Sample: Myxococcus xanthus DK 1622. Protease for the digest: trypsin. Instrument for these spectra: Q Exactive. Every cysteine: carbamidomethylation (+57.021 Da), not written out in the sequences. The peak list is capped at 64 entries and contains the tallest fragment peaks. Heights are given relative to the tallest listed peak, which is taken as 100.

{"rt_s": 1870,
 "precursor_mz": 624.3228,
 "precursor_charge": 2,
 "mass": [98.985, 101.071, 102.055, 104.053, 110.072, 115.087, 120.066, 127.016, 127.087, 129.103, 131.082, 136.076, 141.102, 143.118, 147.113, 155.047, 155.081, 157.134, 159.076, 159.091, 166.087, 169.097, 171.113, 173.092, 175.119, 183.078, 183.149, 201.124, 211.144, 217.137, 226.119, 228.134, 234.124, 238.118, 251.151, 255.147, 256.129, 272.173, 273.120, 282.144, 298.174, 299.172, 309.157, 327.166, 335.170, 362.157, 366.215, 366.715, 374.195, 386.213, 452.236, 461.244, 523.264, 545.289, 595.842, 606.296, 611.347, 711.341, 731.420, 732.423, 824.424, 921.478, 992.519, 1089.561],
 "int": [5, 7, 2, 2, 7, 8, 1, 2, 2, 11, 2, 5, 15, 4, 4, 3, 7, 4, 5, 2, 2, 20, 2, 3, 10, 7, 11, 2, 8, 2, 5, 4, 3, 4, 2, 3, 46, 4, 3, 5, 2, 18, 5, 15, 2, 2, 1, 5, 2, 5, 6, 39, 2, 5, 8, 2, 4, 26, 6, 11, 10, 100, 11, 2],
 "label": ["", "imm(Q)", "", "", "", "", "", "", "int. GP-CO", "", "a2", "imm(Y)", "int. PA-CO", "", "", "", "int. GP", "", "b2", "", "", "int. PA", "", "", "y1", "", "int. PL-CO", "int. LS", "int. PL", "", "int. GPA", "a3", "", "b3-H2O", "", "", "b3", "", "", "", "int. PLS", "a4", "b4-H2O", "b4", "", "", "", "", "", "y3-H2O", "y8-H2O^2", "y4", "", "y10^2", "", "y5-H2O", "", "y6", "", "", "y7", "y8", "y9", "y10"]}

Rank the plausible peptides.
TGPAPLSYGQTR
Est. probability: 0.99

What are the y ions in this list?
y1, y4, y6, y7, y8, y9 and y10.

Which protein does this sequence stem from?
Non-ribosomal peptide synthetase (MXAN_4296, Q1D4F2), residues 70 to 81.